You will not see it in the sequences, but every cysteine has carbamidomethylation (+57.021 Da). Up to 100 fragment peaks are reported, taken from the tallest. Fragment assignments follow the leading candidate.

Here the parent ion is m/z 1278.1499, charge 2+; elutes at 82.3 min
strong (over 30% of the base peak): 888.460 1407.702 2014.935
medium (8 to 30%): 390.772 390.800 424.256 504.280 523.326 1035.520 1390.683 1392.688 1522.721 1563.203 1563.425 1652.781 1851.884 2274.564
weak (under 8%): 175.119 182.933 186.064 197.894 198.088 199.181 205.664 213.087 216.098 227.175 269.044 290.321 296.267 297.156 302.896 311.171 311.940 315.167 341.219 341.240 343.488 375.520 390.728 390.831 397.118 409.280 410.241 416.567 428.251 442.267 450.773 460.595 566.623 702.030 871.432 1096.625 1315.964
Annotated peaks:
175.119: y1 +R
504.280: y4 +ESL
888.460: y7 +PWT
1035.520: y8 +F
1407.702: y11 +QPF
1522.721: y12 +D
1851.884: y15 +SLE
2014.935: y16 +Y
227.175: b2 +II
341.219: b3 +N
442.267: b4 +T
871.432: y7-NH3
1390.683: y11-NH3
424.256: b4-H2O
523.326: b5-H2O
199.181: a2
198.088: int(NT-H2O)
216.098: int(NT)
297.156: int(NTV-H2O)
315.167: int(NTV)
428.251: int(INTV)
Likeliest peptide: IINTVYSLEDQPFFPWTESLR
Estimated confidence: 98%
Alternatives: none
Modified residues: none; Monoisotopic mass: 2554.2744 Da; Mass error: +4.2 ppm; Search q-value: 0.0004; Protein match: Lipoprotein (FUT82_08510, A0AAE6ITN3); Observed mass: 2554.285 Da; Residues the ladder does not order: S7-E9, Q11-F13, P15-T17, E18-L20

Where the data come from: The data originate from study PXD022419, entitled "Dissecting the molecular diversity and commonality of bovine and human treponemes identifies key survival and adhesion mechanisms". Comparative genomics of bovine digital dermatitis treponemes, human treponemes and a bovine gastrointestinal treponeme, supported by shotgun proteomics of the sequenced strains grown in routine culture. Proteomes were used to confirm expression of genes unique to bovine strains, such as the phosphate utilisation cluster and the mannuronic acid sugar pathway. Sample conditions: organism: Treponema phagedenis; material: cell pellet. enzyme=trypsin. Data acquired on Q Exactive.